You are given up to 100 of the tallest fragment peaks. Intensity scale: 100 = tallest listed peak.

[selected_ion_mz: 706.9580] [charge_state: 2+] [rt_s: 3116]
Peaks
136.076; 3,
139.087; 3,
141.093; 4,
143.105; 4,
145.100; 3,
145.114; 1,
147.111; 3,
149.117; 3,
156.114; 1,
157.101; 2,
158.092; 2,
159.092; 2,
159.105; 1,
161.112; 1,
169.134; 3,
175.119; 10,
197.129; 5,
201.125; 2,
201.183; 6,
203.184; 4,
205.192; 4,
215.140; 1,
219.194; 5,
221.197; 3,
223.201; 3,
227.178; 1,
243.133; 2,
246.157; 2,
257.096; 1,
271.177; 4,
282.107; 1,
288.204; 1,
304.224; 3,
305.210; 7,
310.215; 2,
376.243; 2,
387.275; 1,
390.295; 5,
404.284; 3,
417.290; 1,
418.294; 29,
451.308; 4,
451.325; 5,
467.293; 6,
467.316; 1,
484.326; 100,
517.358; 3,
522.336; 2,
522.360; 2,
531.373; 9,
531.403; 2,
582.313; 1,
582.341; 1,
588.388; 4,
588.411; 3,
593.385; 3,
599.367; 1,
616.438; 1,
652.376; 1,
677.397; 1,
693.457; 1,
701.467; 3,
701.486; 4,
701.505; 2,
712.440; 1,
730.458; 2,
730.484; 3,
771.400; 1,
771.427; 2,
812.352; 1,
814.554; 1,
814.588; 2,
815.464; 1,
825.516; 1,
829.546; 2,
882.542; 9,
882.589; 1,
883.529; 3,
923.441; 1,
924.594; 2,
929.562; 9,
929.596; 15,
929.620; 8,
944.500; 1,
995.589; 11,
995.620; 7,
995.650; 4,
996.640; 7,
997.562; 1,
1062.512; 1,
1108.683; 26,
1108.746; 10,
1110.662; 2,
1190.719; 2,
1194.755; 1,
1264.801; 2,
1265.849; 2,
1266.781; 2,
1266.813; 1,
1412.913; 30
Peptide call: [iTRAQ8plex]-ILGLIDPVIR
Est. probability: 0.99
Competing matches: none in contention
Mods: an iTRAQ 8-plex tag on the N-terminus
Monoisotopic mass: 1411.9069 Da
Matched intensity: 52%
Source protein: P-type domain-containing protein (SI, A0ABI7WVT0)
Precursor neutral mass: 1411.901 Da
Order not shown by the fragments: I5-D6
Interpreted peaks: 175.119 (y1), 288.204 (y2), 387.275 (y3), 484.326 (y4), 712.440 (y6), 825.516 (y7), 882.542 (y8), 995.620 (y9), 418.294 (b1), 531.373 (b2), 588.411 (b3), 701.486 (b4), 929.596 (b6), 158.092 (y1-NH3), 271.177 (y2-NH3), 467.293 (y4-NH3), 582.313 (y5-NH3), 390.295 (a1), 1412.913 (parent), 169.134 (internal-PV-CO), 197.129 (internal-PV), 227.178 (internal-LI), 310.215 (internal-PVI)

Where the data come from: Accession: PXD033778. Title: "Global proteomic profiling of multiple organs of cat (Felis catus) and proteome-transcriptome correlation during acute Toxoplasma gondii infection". Derived from Felis catus. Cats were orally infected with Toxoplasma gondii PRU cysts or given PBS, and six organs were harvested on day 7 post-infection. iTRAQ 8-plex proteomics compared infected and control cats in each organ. Digest: trypsin. Acquisition instrument: TripleTOF 5600.